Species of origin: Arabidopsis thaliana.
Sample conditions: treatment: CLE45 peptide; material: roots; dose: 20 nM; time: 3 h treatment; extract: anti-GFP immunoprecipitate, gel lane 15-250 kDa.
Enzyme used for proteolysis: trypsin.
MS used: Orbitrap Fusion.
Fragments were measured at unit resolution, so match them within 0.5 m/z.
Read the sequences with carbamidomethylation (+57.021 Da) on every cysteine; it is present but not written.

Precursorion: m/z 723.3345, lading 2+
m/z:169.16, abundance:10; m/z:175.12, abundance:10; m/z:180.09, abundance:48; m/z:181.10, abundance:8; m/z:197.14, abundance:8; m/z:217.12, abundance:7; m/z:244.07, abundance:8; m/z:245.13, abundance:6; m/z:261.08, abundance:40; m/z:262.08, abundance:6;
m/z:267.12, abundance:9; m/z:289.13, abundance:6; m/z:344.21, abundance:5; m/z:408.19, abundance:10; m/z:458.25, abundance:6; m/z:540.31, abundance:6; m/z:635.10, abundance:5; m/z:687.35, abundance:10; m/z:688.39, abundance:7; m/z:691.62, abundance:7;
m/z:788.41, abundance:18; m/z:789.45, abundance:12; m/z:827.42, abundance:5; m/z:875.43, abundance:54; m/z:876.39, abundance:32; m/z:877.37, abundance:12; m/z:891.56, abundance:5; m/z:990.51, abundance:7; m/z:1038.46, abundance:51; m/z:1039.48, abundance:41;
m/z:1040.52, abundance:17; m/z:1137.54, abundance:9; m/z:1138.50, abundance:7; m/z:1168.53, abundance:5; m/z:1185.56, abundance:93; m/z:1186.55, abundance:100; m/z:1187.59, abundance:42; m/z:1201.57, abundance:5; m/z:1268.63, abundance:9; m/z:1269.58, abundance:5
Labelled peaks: y1 175.12 | b2-NH3 244.07 | b2 261.08 | y2-NH3 289.13 | y5^2 344.21 | b3 408.19 | y4 540.31 | y5 687.35 | y6 788.41 | y7 875.43 | y7 isotope 876.39 | y8 1038.46 | y8 isotope 1039.48 | y9-NH3 1168.53 | y9 1185.56
Plausible peptides:
* IM[Oxidation]FYSTFYAMR	very strong
Calculated mass: 1444.6519 Da | Precursor mass error: +1.7 ppm | Intensity explained: 52% | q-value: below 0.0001 | Precursor neutral mass: 1444.654 Da | Stretches of unproven order: I1-M2, Y8-M10